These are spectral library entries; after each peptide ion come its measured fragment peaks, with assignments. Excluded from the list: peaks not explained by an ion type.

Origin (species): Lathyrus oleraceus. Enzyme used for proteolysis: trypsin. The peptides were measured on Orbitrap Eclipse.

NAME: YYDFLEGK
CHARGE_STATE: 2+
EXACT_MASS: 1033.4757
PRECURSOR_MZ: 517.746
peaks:
84.044[3%] [imm. E-H2O],
84.080[5%] [imm. K-NH3],
86.096[7%] [imm. L/I],
120.081[12%] [imm. F],
129.102[6%] [y1-H2O],
130.086[2%] [y1-NH3],
136.075[100%] [imm. Y],
147.113[3%] [y1],
186.124[2%] [y2-H2O],
204.134[14%] [y2],
235.108[6%] [internal DF-CO],
243.134[3%] [internal LE],
263.103[7%] [internal DF],
299.139[34%] [a2],
315.166[9%] [y3-H2O],
327.134[2%] [b2],
333.177[10%] [y3],
376.187[5%] [internal DFL],
426.165[5%] [internal YDF],
442.161[3%] [b3],
446.261[8%] [y4],
593.329[12%] [y5],
708.356[33%] [y6],
871.418[16%] [y7]
Match confidence: near certain, 99%

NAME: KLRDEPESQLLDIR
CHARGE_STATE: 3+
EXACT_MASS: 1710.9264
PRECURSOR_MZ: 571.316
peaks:
175.119[14%] [y1],
216.098[8%] [internal SQ],
227.103[9%] [internal EP],
288.203[100%] [y2],
370.212[10%] [b6++],
403.230[17%] [y3],
434.731[25%] [b7++],
478.247[10%] [b8++],
513.316[11%] [b4],
516.316[34%] [y4],
533.271[12%] [b9-H2O++],
533.765[8%] [b9-NH3++],
542.276[24%] [b9++],
598.818[13%] [b10++],
629.400[46%] [y5],
642.358[21%] [b5],
704.364[7%] [b12-NH3++],
712.874[11%] [b12++],
740.429[8%] [y6-NH3],
757.457[16%] [y6],
792.426[7%] [y13++],
844.490[29%] [y7],
868.454[21%] [b7],
937.472[10%] [b8-H2O],
955.485[12%] [b8],
1083.543[11%] [b9]
Match confidence: near certain, 99%

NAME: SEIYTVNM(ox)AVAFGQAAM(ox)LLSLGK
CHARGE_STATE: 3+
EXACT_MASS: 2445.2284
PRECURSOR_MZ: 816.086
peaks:
120.080[78%] [imm. F],
136.075[25%] [imm. Y],
189.087[52%] [a2],
204.134[55%] [y2],
217.082[100%] [b2],
262.086[24%] [internal NM(ox)],
317.219[29%] [y3],
330.167[57%] [b3],
333.123[26%] [internal NM(ox)A],
404.194[20%] [internal AFGQ],
404.251[83%] [y4],
432.192[31%] [internal VNM(ox)A],
493.232[17%] [b4],
517.336[30%] [y5],
630.419[37%] [y6],
675.335[34%] [b6-H2O],
777.454[33%] [y7],
784.492[29%] [y8-CH4SO],
848.490[79%] [y8],
855.530[21%] [y9-CH4SO],
919.527[68%] [y9],
954.424[17%] [b8],
1007.460[23%] [b9-H2O],
1025.468[26%] [b9],
1040.610[30%] [y11-CH4SO],
1047.587[20%] [y10],
1104.606[90%] [y11],
1187.678[22%] [y12-CH4SO],
1251.676[46%] [y12],
1258.716[30%] [y13-CH4SO],
1322.716[72%] [y13]
Match confidence: near certain, 99%